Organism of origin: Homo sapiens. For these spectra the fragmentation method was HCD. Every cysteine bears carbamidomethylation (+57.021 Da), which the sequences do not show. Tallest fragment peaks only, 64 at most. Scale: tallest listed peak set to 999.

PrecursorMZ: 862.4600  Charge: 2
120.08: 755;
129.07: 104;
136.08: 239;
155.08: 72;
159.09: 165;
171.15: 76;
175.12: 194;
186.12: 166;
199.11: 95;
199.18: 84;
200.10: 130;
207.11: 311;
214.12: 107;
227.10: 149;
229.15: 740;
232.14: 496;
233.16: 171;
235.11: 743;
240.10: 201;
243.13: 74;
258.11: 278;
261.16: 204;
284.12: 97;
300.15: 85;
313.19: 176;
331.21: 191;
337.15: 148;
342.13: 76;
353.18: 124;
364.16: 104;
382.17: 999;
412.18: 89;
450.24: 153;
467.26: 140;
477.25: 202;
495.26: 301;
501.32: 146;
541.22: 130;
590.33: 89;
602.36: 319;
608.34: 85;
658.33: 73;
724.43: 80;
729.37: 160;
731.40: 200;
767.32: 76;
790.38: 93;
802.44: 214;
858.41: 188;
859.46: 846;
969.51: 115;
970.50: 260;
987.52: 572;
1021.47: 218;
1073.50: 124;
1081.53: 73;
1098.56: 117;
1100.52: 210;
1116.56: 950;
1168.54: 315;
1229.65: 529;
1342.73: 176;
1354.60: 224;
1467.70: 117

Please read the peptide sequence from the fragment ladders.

The precursor, m/z 862.4600 with charge state 2+, has neutral mass 1722.905 Da.

The y ions, taken from the C-terminus, build up from water plus a proton (19.018):
y1 175.12: +156.10 = R
y2 232.14: +57.02 = G
y3 331.21: +99.07 = V
y5 501.32: +170.11 = possibly A + V, or G + L/I (order not shown)
y6 602.36: +101.04 = T
y7 731.40: +129.04 = E
y8 802.44: +71.04 = A
y9 859.46: +57.02 = G
y10 987.52: +128.06 = Q
y11 1116.56: +129.04 = E
y12 1229.65: +113.09 = L/I
y13 1342.73: +113.08 = L/I
End of the y ladder to MH+: 381.18 = an unassigned stretch

b series (read from the N-terminus; start 1.007, a proton):
b2 235.11: +234.10 = possibly A + Y, or F + S, or H + P (order not shown)
b3 382.17: +147.06 = F
b4 495.26: +113.09 = L/I
b5 608.34: +113.08 = L/I

What the steps support is <234.10>FLLEQGAET<170.11>VGR; they leave the rest open. Leu and Ile weigh the same, so both are written L.

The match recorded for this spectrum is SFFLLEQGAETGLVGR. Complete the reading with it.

The gap of 234.10 is SF, calculated 234.100.
The gap of 170.11 is GL, calculated 170.106.
Peptide mass: 1722.894 Da (calculated).

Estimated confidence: 90%
Peak assignments:
  382.17 b3
  1116.56 y11
  859.46 y9
  120.08 immonium F
  235.11 b2
  987.52 y10
  1229.65 y12
  232.14 y2
  602.36 y6
  207.11 a2
  495.26 b4
  258.11 int(EQ)
  970.50 y10-NH3
  802.44 y8
  261.16 int(FL)
  477.25 b4-H2O
  240.10 int(EQ-H2O)
  731.40 y7
  175.12 y1
  331.21 y3
  1342.73 y13
  233.16 int(FL-CO)
  501.32 y5
  467.26 a4
  969.51 y10-H2O
  364.16 b3-H2O
  129.07 int(GA)
  590.33 b5-H2O
  608.34 b5
  243.13 int(LE)